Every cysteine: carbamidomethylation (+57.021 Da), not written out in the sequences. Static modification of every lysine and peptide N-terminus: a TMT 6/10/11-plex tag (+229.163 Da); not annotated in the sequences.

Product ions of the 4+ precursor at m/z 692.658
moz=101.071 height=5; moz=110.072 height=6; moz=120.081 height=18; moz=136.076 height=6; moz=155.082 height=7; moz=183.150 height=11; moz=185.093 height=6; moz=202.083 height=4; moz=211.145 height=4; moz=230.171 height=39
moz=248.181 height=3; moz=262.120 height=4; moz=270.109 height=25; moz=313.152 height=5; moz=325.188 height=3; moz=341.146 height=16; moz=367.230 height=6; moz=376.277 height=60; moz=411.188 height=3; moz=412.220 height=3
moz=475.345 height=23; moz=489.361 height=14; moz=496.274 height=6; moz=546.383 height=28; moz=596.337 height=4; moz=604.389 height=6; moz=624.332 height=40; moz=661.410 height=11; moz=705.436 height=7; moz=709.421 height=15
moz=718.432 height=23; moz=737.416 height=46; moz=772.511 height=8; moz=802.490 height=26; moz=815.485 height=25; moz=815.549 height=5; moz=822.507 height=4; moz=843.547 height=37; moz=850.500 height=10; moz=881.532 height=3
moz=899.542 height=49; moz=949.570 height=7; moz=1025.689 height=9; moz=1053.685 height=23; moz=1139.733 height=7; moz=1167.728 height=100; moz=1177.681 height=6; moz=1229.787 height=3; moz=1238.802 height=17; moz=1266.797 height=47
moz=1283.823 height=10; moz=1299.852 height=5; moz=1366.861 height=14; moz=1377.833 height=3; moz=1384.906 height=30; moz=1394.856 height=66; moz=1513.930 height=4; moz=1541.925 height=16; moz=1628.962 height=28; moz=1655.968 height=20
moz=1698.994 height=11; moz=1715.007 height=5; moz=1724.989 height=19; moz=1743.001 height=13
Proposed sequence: GAGKAPLNVQFNSPLPGDAVK [almost certain, 99%]
Mods: only the fixed ones
Monoisotopic mass: 2766.6001 Da
Bonds covered: 15 of 20
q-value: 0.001
Protein: Filamin-B (FLNB, O75369)
Location: 874-894
Taxon: Homo sapiens
Observed mass: 2766.603 Da
Order not fixed by the main ion series: G1-K4, P6-L7, P14-L15
Assigned peaks:
| m/z | ion |
|---|---|
| 101.071 | Q immonium |
| 120.081 | F immonium |
| 155.082 | internal PG |
| 183.150 | internal PL-CO |
| 185.093 | internal SP |
| 202.083 | internal NS |
| 211.145 | internal PL |
| 230.171 | tag ion |
| 262.120 | internal FN |
| 270.109 | internal PGD |
| 325.188 | internal PLN |
| 341.146 | internal PGDA |
| 376.277 | y1 |
| 412.220 | internal NSPL |
| 475.345 | y2 |
| 546.383 | y3 |
| 661.410 | y4 |
| 718.432 | y5 |
| 772.511 | b4 |
| 815.485 | y6 |
| 815.549 | a5 |
| 843.547 | b5 |
| 1025.689 | a7 |
| 1053.685 | b7 |
| 1139.733 | a8 |
| 1167.728 | b8 |
| 1238.802 | a9 |
| 1266.797 | b9 |
| 1366.861 | a10 |
| 1377.833 | b10-NH3 |
| 1394.856 | b10 |
| 1513.930 | a11 |
| 1541.925 | b11 |
| 1655.968 | b12 |
| 1715.007 | a13 |
| 1724.989 | b13-H2O |
| 1743.001 | b13 |

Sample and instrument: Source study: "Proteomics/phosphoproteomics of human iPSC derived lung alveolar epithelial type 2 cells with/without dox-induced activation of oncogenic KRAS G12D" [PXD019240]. The sample originates from Homo sapiens. The protease here was trypsin. The data come from Q Exactive HF-X. Where isotope peaks gave a fragment's charge, it was converted to its singly charged m/z.